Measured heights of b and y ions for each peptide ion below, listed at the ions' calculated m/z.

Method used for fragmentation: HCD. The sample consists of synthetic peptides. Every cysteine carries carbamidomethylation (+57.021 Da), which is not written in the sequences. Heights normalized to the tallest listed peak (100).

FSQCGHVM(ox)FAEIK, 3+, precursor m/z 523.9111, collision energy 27
147.11	13	y1
235.11	20	b2
260.20	25	y2
359.14	1	b6++
363.17	1	b3
389.24	3	y3
427.23	2	y7++
460.28	3	y4
482.19	1	b8++
495.76	4	y8++
524.27	45	y9++
555.73	1	b9++
591.25	2	b10++
604.28	40	y10++
607.34	4	y5
655.77	3	b11++
668.31	28	y11++
711.83	100	y12++
754.38	6	y6
853.45	4	y7
963.38	2	b8
990.51	1	y8
1047.53	4	y9
1110.45	1	b9
1181.49	1	b10
1207.56	2	y10
1310.53	1	b11

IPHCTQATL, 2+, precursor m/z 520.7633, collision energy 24
132.10	35	y1
211.14	3	b2
233.15	77	y2
304.19	8	y3
369.17	8	b6++
404.69	19	b7++
455.22	70	b8++
508.23	3	b4
609.28	4	b5
737.34	26	b6
808.38	100	b7
909.42	45	b8
927.44	7	y8

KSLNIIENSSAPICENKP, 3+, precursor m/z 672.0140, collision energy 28
116.07	41	y1
244.17	5	y2
324.14	3	y5++
358.21	3	y3
380.69	6	y6++
399.74	7	b7++
429.21	98	y7++
443.26	4	b4
456.76	9	b8++
464.73	10	y8++
487.25	5	y4
500.28	12	b9++
556.35	27	b5
647.28	27	y5
669.43	35	b6
760.37	16	y6
798.47	22	b7
857.42	100	y7
885.94	5	b16++
912.51	16	b8
928.46	19	y8
943.47	9	y17++
999.55	8	b9
1015.49	9	y9
1086.58	4	b10
1102.52	4	y10
1157.62	25	b11

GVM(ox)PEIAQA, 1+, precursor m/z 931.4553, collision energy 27
218.11	3	y2
289.15	3	y3
304.13	48	b3
401.19	2	b4
402.23	5	y4
530.23	20	b5
531.28	1	y5
628.33	100	y6
643.31	51	b6
714.35	42	b7
775.37	11	y7
842.41	24	b8

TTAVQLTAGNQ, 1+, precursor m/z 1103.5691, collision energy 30
147.08	24	y1
203.10	13	b2
261.12	39	y2
274.14	80	b3
318.14	39	y3
373.21	100	b4
389.18	39	y4
490.23	65	y5
501.27	84	b5
603.31	52	y6
614.35	75	b6
715.40	35	b7
731.37	20	y7
786.44	20	b8
830.44	2	y8
843.46	10	b9
957.50	6	b10